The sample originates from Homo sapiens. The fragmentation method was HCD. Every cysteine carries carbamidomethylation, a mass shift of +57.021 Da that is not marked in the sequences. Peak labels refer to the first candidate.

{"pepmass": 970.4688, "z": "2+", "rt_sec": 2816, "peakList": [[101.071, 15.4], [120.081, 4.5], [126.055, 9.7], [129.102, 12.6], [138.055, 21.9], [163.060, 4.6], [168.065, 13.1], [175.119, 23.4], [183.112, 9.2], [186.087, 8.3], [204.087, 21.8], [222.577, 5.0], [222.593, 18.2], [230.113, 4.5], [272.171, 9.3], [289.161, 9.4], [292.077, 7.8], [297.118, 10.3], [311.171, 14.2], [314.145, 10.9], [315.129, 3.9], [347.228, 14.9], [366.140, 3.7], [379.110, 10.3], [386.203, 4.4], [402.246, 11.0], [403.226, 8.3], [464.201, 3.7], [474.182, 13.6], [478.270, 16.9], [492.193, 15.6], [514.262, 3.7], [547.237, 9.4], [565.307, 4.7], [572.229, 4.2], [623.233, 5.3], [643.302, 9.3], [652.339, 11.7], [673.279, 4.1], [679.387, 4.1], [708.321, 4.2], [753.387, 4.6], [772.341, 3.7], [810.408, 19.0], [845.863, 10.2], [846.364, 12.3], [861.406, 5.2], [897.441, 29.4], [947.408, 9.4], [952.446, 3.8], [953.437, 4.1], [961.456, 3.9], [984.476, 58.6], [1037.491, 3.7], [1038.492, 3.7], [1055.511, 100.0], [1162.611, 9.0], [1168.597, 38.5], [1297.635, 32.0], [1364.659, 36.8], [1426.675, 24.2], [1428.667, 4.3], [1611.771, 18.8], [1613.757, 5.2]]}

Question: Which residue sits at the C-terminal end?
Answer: Arginine, R.

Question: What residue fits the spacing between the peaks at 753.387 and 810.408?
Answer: The two peaks differ by 57.021; this matches glycine (G), residue mass 57.021.

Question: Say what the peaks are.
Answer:
101.071  immonium Q
175.119  y1
183.112  b2-H2O
186.087  int QG
230.113  int TQ
289.161  y2
297.118  int GQE-H2O
311.171  b3-H2O
314.145  int QGQ
315.129  int GQE
386.203  b4
402.246  y3
514.262  b5
565.307  y4
643.302  b6
652.339  y5
753.387  y6
772.341  b7
810.408  y7
861.406  y16-H2O++
897.441  y8
961.456  precursor-H2O++
984.476  y9
1037.491  y10-H2O
1038.492  y10-NH3
1055.511  y10
1168.597  y11
1297.635  y12
1426.675  y13
1611.771  y15

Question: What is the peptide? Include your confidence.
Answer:
1. VTQGQEEIASSGTSYLNR, firm

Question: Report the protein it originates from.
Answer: Regulator of nonsense transcripts 1 (UPF1, Q92900), residues 761 to 778.

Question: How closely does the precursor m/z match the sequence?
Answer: Error -2.7 ppm vs. calculated m/z 970.4714.

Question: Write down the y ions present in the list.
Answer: y1, y2, y3, y4, y5, y6, y7, y8, y9, y10, y11, y12, y13 and y15.